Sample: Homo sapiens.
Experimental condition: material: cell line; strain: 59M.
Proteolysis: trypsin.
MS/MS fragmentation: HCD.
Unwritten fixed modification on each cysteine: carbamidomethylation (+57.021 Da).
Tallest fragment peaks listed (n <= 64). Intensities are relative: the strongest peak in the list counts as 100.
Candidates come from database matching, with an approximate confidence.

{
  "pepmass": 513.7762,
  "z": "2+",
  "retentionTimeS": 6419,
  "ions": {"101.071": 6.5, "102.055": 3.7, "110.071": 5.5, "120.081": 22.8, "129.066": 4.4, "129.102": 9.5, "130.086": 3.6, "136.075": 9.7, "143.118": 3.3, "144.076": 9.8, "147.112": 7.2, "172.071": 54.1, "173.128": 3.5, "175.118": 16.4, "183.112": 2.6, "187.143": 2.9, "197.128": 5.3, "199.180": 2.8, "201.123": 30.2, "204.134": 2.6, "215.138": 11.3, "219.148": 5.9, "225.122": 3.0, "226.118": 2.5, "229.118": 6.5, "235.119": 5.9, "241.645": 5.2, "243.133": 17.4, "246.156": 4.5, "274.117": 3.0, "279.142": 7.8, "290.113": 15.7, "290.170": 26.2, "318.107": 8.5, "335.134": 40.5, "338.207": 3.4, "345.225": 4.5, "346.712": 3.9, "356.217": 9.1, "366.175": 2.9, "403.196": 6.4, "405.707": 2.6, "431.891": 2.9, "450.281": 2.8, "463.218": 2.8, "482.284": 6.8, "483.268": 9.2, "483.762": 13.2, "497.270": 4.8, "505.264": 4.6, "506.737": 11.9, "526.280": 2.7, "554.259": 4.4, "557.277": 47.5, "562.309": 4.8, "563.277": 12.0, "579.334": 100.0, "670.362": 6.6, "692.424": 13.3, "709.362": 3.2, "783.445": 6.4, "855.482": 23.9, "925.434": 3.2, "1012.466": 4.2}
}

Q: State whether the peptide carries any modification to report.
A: Yes. Present: carbamylation on the N-terminus.

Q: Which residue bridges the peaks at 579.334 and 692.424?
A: The separation is 113.090, consistent with leucine or isoleucine (L/I) at residue mass 113.084.

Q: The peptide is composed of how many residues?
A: Residue count: 8.

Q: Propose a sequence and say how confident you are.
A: (carb)-QYLPHVAR
Confidence: 0.99
Not ruled out: nothing close

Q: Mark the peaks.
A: 101.071 = immonium Q, 110.071 = immonium H, 136.075 = immonium Y, 144.076 = a(1), 172.071 = b(1), 175.118 = y(1), 235.119 = int(PH), 241.645 = y(4)²⁺, 246.156 = y(2), 290.170 = y(5)²⁺, 318.107 = b(2)-NH3, 335.134 = b(2), 345.225 = y(3), 346.712 = y(6)²⁺, 482.284 = y(4), 505.264 = precursor-NH3²⁺, 562.309 = y(5)-NH3, 579.334 = y(5), 692.424 = y(6), 855.482 = y(7)

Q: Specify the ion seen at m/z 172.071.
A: m/z 172.071 is b(1): the first residue (Q), charge 1+.

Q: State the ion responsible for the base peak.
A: m/z 579.334, ion y(5), the last 5 residues (PHVAR), charge 1+.

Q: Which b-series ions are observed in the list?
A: b1 and b2.